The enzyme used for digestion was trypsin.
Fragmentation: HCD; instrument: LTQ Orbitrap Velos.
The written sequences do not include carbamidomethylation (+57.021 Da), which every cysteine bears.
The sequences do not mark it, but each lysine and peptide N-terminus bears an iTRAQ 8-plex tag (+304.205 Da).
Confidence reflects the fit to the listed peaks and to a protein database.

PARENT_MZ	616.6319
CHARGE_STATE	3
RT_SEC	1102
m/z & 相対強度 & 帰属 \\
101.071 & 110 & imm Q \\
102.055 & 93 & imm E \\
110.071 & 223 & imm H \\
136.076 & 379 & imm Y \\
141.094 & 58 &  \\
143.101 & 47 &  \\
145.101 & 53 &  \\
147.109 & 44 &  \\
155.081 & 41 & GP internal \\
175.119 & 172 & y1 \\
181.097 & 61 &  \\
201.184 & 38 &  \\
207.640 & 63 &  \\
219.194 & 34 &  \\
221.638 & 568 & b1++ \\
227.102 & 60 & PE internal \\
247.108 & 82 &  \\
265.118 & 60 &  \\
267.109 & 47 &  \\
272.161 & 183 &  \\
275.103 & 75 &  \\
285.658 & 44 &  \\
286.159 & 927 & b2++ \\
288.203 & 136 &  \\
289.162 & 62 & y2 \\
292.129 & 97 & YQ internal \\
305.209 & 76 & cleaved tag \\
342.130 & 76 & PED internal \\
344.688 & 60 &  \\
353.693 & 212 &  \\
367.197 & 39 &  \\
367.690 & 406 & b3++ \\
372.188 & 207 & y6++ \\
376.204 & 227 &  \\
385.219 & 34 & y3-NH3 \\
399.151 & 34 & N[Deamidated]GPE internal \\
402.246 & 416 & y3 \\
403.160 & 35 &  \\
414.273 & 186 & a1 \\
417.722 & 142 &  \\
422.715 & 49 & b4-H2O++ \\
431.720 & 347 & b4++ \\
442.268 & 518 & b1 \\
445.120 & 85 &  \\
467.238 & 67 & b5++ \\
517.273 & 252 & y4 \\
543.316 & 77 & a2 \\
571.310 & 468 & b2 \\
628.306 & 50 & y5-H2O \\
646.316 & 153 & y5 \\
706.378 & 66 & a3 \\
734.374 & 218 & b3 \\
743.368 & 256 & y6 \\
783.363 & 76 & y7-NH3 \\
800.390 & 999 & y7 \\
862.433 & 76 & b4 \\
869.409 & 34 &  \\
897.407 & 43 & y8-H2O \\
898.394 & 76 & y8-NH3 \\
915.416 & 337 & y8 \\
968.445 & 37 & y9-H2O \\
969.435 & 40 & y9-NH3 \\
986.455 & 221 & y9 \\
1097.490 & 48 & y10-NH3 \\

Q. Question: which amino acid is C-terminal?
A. R (arginine).

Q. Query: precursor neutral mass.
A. The value is 1846.874 Da, the product of (m/z − 1.00728) and 3.

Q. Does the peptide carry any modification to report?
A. The answer is yes: deamidation on N6.

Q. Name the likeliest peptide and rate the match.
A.
- HEYQAN[Deamidated]GPEDLNR - confident

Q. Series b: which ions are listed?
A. b1, b2, b3, b4 and b5.

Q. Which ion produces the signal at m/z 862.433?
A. The identity of the m/z 862.433 peak is b4: the first 4 residues (HEYQ), charge 1+.

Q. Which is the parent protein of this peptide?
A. Destrin (Dstn, Q7M0E3, Rattus norvegicus), residues 133 to 145 (not unique: other genes encoding it, 1).

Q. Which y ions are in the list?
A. y1, y2, y3, y4, y5, y6, y7, y8 and y9.